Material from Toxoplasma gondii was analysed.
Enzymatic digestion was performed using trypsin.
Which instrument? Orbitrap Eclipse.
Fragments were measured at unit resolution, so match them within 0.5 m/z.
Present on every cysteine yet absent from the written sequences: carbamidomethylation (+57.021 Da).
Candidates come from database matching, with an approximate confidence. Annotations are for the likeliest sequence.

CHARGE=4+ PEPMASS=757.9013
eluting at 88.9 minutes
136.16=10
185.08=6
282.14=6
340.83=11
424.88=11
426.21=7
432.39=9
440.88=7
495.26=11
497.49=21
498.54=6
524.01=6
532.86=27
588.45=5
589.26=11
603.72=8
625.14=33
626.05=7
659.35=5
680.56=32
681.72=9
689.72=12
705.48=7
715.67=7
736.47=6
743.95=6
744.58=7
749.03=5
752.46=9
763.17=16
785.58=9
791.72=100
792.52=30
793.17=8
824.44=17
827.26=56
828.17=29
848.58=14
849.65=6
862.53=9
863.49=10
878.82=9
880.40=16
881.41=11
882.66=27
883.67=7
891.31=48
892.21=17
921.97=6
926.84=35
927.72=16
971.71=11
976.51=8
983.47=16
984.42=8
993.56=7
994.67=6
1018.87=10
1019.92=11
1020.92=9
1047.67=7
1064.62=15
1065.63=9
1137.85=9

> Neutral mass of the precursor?
Evaluating 4 × (m/z − 1.00728) gives 3027.576 Da.

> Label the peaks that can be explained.
y9 (882.66) | y14++ (689.72) | y15++ +F (763.17) | y16++ +G (791.72) | y17++ +A (827.26) | y19++ +AQ (926.84) | y20++ +L (983.47) | y21++ +A (1018.87) | y23+++ +GI (736.47) | b7 (752.46) | b9 +AG (880.40) | b10 +I (993.56) | b11 +A (1064.62) | b9-H2O (862.53) | b9-NH3 (863.49) | b10-NH3 (976.51) | b11-NH3 (1047.67) | b15-H2O++ (715.67) | b16-H2O++ (743.95) | y4-H2O or b10++ (497.49) | y13++ or b13++ (625.14) | y18++ or b18++ (891.31) | b9 isotope (881.41) | y9 isotope (883.67) | b10 isotope (994.67) | b11 isotope (1065.63)

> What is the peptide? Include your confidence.
QPCPDPGAGIALAQAGFEPVLGAAGAPALRR (0.98)

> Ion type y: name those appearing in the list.
y9, y14, y15, y16, y17, y19, y20, y21 and y23.

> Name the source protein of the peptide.
Uncharacterized protein (TGME49_244470, S8GFE9), residues 296 to 326.

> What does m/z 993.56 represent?
mz=993.56; ion=b10; description=the first 10 residues (QPCPDPGAGI), charge 1+